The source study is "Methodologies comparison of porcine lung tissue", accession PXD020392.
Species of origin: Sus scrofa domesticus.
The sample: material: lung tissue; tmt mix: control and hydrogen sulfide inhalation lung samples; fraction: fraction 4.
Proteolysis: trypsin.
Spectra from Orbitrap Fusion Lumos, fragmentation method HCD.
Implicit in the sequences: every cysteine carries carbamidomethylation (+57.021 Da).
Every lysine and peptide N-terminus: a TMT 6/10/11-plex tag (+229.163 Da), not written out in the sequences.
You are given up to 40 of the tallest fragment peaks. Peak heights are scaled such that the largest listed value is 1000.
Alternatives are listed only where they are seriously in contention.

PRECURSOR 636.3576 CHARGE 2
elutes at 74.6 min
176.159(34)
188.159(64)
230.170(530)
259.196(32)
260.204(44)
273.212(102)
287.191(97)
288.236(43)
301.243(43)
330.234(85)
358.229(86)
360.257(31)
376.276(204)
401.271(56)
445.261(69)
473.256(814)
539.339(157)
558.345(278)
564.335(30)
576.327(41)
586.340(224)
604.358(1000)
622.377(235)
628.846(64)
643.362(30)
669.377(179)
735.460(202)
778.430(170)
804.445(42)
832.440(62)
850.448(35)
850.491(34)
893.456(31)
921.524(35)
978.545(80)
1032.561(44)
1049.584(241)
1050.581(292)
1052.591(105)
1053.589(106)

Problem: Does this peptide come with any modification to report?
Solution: Yes. Modification list: oxidation on M5.

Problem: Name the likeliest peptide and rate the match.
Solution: GADIM(ox)YK [secure]

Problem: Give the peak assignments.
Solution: whole tag at 230.170, a1 at 259.196, b1 at 287.191, a2 at 330.234, b2 at 358.229, y1 at 376.276, a3 at 445.261, b3 at 473.256, y2 at 539.339, a4 at 558.345, b4 at 586.340, prec-CH4SO++ at 604.358, y3-CH4SO at 622.377, b5-CH4SO at 669.377, y4-CH4SO at 735.460, b6-CH4SO at 832.440, y5-CH4SO at 850.491, y6-CH4SO at 921.524

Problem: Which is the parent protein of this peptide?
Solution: ADP/ATP translocase 3 (SLC25A6, Q6QRN9), residues 246 to 252 (shared; other genes: 3).

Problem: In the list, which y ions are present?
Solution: y1 and y2.

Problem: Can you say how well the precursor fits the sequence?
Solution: The error is +0.7 ppm, given a calculated m/z of 636.3571.

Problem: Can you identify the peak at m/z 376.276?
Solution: m/z 376.276 is y1: the last residue (K), charge 1+.